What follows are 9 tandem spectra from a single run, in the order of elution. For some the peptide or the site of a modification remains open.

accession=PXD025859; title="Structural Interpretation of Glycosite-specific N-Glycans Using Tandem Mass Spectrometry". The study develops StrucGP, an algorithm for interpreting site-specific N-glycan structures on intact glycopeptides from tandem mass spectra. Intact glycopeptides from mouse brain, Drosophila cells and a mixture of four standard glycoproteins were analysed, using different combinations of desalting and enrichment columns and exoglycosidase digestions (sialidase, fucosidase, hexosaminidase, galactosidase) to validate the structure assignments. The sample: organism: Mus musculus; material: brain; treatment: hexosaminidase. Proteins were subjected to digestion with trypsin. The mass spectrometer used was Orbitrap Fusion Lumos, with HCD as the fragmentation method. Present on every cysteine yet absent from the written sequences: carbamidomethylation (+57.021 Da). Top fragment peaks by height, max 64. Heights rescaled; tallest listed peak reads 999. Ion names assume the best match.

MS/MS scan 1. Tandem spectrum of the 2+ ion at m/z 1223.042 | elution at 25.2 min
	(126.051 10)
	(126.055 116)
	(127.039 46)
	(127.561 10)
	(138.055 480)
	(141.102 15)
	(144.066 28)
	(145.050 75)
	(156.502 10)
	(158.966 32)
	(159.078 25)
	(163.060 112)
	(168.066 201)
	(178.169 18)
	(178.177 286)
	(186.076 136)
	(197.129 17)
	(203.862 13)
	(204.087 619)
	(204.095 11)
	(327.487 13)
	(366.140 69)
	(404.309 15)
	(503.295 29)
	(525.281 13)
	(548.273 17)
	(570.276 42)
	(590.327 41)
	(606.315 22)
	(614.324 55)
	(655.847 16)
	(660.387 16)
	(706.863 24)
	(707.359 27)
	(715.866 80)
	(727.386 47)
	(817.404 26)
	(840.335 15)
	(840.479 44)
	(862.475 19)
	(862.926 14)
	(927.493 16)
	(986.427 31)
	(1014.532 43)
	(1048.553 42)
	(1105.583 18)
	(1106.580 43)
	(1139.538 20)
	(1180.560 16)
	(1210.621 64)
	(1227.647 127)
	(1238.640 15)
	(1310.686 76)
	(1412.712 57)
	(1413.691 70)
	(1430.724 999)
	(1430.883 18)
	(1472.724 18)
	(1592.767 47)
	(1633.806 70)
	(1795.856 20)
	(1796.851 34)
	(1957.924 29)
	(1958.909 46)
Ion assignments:
  503.295 y4
  590.327 y5 +S
  727.386 y6 +H
  840.479 y7 +L
  927.493 y8 +S
  1014.532 y9 +S
  138.055 HexNAc fragment
  144.066 HexNAc fragment
  168.066 HexNAc-2H2O
  186.076 HexNAc-H2O
  204.087 HexNAc
  366.140 HexHexNAc
  614.324 Y0++
  715.866 Y1++
  817.404 Y2++
  1227.647 Y0
  1430.724 Y1
  1633.806 Y2
  1795.856 Y3
  1957.924 Y4
  1796.851 Y3 M+1
Suggested sequence: VN[+1216.4229]SSLHSQISR as its M+1 isotope 90%
Neutral mass: 2444.069 Da (M+1 peak)

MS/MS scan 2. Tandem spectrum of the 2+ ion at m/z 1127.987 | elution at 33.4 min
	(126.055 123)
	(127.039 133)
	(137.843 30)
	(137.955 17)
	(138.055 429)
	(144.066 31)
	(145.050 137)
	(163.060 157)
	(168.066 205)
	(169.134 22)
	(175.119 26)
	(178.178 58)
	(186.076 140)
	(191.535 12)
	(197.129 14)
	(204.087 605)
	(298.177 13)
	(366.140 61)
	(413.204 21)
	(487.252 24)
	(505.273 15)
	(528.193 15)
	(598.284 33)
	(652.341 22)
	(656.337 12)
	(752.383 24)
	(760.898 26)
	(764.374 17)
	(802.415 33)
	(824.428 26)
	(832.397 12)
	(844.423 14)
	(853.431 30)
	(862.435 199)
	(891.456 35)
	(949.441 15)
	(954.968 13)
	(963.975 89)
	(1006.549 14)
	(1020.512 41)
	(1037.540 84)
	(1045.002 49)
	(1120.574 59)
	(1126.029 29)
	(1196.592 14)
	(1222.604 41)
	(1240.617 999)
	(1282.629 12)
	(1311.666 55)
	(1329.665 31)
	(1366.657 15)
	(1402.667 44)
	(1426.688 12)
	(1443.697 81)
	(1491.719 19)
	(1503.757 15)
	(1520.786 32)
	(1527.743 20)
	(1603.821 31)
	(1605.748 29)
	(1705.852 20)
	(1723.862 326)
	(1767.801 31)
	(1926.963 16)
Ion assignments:
  175.119 y1 +R
  505.273 y5
  652.341 y6 +F
  824.428 y8 +AT
  138.055 HexNAc fragment
  144.066 HexNAc fragment
  168.066 HexNAc-2H2O
  186.076 HexNAc-H2O
  204.087 HexNAc
  366.140 HexHexNAc
  528.193 Hex2HexNAc
  1037.540 Y0
  1240.617 Y1
  1443.697 Y2
  1605.748 Y3
  1767.801 Y4
Suggested sequence: VN[+1216.4229]ATFTAASR as its M+1 isotope 90%
Neutral mass: 2253.959 Da (M+1 peak)

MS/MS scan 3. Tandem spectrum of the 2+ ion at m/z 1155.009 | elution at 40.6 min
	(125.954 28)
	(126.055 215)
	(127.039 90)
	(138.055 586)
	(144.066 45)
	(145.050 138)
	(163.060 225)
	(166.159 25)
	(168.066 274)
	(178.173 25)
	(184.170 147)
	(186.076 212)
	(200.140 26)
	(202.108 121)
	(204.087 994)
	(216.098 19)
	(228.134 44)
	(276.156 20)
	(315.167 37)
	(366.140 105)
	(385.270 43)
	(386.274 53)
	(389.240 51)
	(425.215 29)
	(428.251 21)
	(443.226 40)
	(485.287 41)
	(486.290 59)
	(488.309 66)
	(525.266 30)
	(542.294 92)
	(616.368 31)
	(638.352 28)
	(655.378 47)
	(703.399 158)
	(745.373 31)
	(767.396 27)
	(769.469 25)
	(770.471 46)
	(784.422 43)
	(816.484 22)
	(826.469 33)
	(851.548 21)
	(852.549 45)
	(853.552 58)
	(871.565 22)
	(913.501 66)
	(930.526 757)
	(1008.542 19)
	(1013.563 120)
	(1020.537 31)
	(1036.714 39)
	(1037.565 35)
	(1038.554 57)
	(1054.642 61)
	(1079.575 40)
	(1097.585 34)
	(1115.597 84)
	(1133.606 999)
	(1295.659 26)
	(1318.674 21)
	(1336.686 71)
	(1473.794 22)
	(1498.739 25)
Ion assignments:
  276.156 y2 +EK
  389.240 y3 +L
  488.309 y4 +V
  616.368 y5 +Q
  703.399 y6 +S
  816.484 y7 +I
  228.134 b2 +NI
  315.167 b3 +S
  443.226 b4 +Q
  542.294 b5 +V
  655.378 b6 +L
  784.422 b7 +E
  425.215 b4-H2O
  525.266 b5-NH3
  638.352 b6-NH3
  767.396 b7-NH3
  200.140 a2
  138.055 HexNAc fragment
  144.066 HexNAc fragment
  168.066 HexNAc-2H2O
  186.076 HexNAc-H2O
  204.087 HexNAc
  366.140 HexHexNAc
  930.526 Y0
  1133.606 Y1
  1336.686 Y2
  1498.739 Y3
  216.098 internal-SQ
  428.251 internal-ISQV
Suggested sequence: N[+1378.4757]ISQVLEK 90%
Neutral mass: 2308.003 Da

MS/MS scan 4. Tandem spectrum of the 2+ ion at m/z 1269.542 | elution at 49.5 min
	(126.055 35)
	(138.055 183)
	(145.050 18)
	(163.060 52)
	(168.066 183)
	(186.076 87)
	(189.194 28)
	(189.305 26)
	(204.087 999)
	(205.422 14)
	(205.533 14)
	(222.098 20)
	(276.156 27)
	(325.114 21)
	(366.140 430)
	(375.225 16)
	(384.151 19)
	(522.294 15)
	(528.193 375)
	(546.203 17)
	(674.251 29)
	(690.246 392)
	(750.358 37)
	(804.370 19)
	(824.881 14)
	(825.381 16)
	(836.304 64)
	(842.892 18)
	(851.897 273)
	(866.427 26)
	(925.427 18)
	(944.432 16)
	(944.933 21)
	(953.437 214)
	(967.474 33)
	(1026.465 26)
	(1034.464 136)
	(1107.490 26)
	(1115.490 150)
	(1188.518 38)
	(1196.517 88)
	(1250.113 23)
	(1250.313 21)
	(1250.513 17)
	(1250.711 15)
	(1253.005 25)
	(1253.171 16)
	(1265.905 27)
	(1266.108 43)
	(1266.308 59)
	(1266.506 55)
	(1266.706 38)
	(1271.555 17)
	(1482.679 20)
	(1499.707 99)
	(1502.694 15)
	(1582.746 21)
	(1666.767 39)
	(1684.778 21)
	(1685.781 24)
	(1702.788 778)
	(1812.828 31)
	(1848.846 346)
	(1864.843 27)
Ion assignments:
  276.156 y2 +EK
  375.225 y3 +V
  522.294 y4 +F
  866.427 y7 +SQE
  967.474 y8 +T
  1107.490 b10-H2O
  138.055 HexNAc fragment
  168.066 HexNAc-2H2O
  186.076 HexNAc-H2O
  204.087 HexNAc
  366.140 HexHexNAc
  528.193 Hex2HexNAc
  750.358 Y0++
  851.897 Y1++
  953.437 Y2++
  1026.465 Y2+Fuc++
  1034.464 Y3++
  1115.490 Y4++
  1196.517 Y5++
  1499.707 Y0
  1702.788 Y1
  1848.846 Y1+Fuc
Suggested sequence: SISN[+1038.3751]MTSQEFVEK 90%
Neutral mass: 2537.069 Da

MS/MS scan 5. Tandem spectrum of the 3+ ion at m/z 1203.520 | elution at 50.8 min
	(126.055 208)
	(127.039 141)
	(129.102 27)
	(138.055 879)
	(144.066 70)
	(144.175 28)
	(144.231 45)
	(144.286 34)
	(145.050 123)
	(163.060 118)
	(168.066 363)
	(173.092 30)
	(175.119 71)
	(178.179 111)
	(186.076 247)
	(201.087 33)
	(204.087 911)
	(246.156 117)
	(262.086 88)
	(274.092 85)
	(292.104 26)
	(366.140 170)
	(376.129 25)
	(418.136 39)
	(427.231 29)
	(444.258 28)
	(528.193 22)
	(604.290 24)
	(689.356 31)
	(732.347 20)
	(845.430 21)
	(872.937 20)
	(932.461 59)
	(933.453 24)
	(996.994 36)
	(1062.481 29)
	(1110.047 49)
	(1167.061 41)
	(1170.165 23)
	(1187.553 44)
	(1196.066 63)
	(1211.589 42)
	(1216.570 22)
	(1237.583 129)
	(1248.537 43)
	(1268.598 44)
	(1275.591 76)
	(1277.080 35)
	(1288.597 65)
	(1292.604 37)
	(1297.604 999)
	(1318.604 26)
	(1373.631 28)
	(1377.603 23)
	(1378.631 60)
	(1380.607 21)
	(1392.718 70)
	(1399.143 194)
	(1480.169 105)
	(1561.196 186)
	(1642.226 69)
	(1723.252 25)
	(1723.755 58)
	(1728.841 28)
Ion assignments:
  175.119 y1 +R
  246.156 y2 +A
  444.258 y4 +PT
  604.290 y5 +C
  732.347 y6 +Q
  845.430 y7 +L
  932.461 y8 +S
  262.086 b2 +TC
  376.129 b3 +N
  1216.570 b10
  427.231 y4-NH3
  138.055 HexNAc fragment
  144.066 HexNAc fragment
  168.066 HexNAc-2H2O
  186.076 HexNAc-H2O
  204.087 HexNAc
  366.140 HexHexNAc
  528.193 Hex2HexNAc
  1196.066 Y0++
  1297.604 Y1++
  1399.143 Y2++
  1480.169 Y3++
  1561.196 Y4++
  1642.226 Y5++
  173.092 internal-TA
Suggested sequence: TCNPETFPLRNESLQCPTAR, glycosylated (about 1216 Da of glycan, composition uncertain), taking the precursor as the M+1 isotope peak 90%
Neutral mass: 3607.538 Da

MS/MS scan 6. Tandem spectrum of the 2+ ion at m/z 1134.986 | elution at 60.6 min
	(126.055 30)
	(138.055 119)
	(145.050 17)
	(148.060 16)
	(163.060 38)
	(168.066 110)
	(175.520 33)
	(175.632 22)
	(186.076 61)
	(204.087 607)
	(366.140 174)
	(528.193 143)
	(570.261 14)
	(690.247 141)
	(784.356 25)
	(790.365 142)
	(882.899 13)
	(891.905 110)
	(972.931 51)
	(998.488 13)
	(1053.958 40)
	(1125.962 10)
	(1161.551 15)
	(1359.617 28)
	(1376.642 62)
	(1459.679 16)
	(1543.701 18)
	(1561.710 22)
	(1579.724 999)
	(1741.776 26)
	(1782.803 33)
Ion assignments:
  570.261 y4
  784.356 y6 +DV
  998.488 y8 +TI
  1161.551 y9 +Y
  790.365 b7-NH3
  138.055 HexNAc fragment
  168.066 HexNAc-2H2O
  186.076 HexNAc-H2O
  204.087 HexNAc
  366.140 HexHexNAc
  528.193 Hex2HexNAc
  891.905 Y2++
  972.931 Y3++
  1053.958 Y4++
  1376.642 Y0
  1579.724 Y1
  1782.803 Y2
Suggested sequence: TN[+892.3172]YTIDVYEMK 90%
Neutral mass: 2267.957 Da

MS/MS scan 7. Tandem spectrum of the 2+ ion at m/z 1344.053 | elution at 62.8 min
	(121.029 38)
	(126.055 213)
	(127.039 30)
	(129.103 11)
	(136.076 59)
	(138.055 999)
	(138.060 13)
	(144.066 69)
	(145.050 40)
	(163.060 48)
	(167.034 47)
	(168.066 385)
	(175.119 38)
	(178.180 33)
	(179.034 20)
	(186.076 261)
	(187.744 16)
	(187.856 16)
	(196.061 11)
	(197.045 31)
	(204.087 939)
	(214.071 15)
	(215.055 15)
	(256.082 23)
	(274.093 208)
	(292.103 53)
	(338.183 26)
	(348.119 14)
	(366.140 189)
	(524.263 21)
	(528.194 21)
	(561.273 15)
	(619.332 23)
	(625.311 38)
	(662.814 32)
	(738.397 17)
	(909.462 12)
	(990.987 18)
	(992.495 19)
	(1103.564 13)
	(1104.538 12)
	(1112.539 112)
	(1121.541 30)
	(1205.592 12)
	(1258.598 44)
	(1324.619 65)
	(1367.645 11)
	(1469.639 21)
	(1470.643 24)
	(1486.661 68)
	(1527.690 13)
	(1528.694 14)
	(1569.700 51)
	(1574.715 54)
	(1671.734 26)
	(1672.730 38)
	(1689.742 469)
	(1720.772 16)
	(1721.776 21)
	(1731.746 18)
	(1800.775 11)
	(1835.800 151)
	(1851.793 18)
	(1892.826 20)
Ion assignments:
  175.119 y1 +R
  338.183 y2 +Y
  524.263 y3 +W
  625.311 y4 +T
  738.397 y5 +I
  909.462 y7 +GN
  1121.541 y9 +PD
  561.273 y9++
  348.119 b3-H2O
  138.055 HexNAc fragment
  144.066 HexNAc fragment
  168.066 HexNAc-2H2O
  186.076 HexNAc-H2O
  204.087 HexNAc
  366.140 HexHexNAc
  528.194 Hex2HexNAc
  1486.661 Y0
  1689.742 Y1
  1835.800 Y1+Fuc
  1892.826 Y2
  136.076 immonium Y
Suggested sequence: DSYPDGNITWYR carrying about 1200 Da of N-glycan of unsettled composition 90%
Neutral mass: 2686.091 Da

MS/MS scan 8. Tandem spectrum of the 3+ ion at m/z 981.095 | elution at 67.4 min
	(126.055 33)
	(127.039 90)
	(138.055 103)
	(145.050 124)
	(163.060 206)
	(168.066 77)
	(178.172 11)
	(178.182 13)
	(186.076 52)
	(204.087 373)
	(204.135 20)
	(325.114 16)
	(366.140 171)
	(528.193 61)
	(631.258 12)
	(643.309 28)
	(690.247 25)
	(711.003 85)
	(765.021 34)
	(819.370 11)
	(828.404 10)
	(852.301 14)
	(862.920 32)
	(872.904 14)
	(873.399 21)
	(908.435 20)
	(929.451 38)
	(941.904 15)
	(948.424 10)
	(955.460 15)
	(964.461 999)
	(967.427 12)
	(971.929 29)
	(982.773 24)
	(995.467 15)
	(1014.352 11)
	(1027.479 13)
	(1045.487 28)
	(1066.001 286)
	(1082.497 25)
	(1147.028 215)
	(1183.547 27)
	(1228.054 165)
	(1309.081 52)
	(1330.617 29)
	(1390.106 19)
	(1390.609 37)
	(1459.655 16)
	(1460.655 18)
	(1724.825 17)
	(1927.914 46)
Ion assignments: none
Suggested sequence: not identified
Neutral mass: 2940.263 Da

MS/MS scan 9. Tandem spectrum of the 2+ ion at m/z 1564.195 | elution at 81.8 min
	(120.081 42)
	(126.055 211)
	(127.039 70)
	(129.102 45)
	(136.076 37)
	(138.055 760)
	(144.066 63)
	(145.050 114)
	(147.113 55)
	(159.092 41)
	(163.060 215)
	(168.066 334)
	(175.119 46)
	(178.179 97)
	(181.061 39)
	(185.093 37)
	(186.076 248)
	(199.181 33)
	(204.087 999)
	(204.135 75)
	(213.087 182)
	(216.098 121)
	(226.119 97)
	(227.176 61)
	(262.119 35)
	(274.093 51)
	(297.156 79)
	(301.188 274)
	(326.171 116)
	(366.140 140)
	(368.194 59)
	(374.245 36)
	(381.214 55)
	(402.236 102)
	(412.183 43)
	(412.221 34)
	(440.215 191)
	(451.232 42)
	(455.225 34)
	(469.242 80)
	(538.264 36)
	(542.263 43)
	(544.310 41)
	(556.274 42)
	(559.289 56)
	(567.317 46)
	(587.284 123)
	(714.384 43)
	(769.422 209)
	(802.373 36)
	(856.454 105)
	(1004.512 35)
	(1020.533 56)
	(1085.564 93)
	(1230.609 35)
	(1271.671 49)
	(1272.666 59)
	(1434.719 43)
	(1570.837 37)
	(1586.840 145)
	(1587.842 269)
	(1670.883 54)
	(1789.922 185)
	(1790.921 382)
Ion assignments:
  147.113 y1 +K
  381.214 y3 +AY
  567.317 y5 +SV
  714.384 y6 +F
  227.176 b2 +IL
  374.245 b3 +F
  1020.533 b8
  129.102 y1-H2O
  199.181 a2
  138.055 HexNAc fragment
  144.066 HexNAc fragment
  168.066 HexNAc-2H2O
  186.076 HexNAc-H2O
  204.087 HexNAc
  366.140 HexHexNAc
  1586.840 Y0
  1789.922 Y1
  262.119 internal-NF
  120.081 immonium F
  136.076 immonium Y
  159.092 immonium W
  1587.842 Y0 M+1
  1790.921 Y1 M+1
Suggested sequence: ILFWAQNFSVAYK plus an N-glycan near 1541 Da; its composition is open 90%
Neutral mass: 3126.375 Da